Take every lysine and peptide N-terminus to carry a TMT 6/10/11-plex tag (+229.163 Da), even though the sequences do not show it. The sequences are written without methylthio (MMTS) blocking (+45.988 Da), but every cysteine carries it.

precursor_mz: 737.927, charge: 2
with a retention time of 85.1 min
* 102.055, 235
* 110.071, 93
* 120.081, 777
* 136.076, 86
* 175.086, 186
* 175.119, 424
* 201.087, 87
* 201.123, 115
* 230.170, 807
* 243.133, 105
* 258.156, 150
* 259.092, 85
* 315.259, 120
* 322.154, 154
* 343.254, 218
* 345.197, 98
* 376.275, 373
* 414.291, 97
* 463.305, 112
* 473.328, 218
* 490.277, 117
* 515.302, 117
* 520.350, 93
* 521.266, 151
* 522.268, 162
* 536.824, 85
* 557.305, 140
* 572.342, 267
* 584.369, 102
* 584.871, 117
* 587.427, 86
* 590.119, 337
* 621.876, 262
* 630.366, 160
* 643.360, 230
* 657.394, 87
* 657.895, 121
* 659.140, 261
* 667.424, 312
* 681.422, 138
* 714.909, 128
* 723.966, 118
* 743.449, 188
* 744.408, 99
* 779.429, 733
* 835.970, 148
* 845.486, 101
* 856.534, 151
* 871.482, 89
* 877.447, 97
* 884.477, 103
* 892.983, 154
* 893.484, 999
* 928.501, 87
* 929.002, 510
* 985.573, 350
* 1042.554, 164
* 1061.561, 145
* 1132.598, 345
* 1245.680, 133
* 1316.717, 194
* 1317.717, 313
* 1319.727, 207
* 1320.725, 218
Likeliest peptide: LASELLEW[Oxidation]IR (prob. 75%); else other (prob. 25%)
What each peak is:
* 102.055, 235 = E immonium
* 110.071, 93 = ?
* 120.081, 777 = ?
* 136.076, 86 = ?
* 175.086, 186 = ?
* 175.119, 424 = y_1
* 201.087, 87 = ?
* 201.123, 115 = ?
* 230.170, 807 = tag ion
* 243.133, 105 = ?
* 258.156, 150 = ?
* 259.092, 85 = ?
* 315.259, 120 = a_1
* 322.154, 154 = ?
* 343.254, 218 = b_1
* 345.197, 98 = ?
* 376.275, 373 = ?
* 414.291, 97 = b_2
* 463.305, 112 = ?
* 473.328, 218 = a_3
* 490.277, 117 = y_3
* 515.302, 117 = ?
* 520.350, 93 = ?
* 521.266, 151 = ?
* 522.268, 162 = ?
* 536.824, 85 = ?
* 557.305, 140 = ?
* 572.342, 267 = ?
* 584.369, 102 = ?
* 584.871, 117 = ?
* 587.427, 86 = ?
* 590.119, 337 = ?
* 621.876, 262 = ?
* 630.366, 160 = b_4
* 643.360, 230 = ?
* 657.394, 87 = ?
* 657.895, 121 = ?
* 659.140, 261 = ?
* 667.424, 312 = ?
* 681.422, 138 = ?
* 714.909, 128 = ?
* 723.966, 118 = ?
* 743.449, 188 = b_5
* 744.408, 99 = ?
* 779.429, 733 = ?
* 835.970, 148 = ?
* 845.486, 101 = y_6
* 856.534, 151 = b_6
* 871.482, 89 = ?
* 877.447, 97 = ?
* 884.477, 103 = ?
* 892.983, 154 = ?
* 893.484, 999 = ?
* 928.501, 87 = ?
* 929.002, 510 = ?
* 985.573, 350 = b_7
* 1042.554, 164 = ?
* 1061.561, 145 = y_8
* 1132.598, 345 = y_9
* 1245.680, 133 = ?
* 1316.717, 194 = ?
* 1317.717, 313 = ?
* 1319.727, 207 = ?
* 1320.725, 218 = ?

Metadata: The biological material was derived from Mus musculus. The protease here was trypsin. Mass spectrometer used: Orbitrap Fusion Lumos.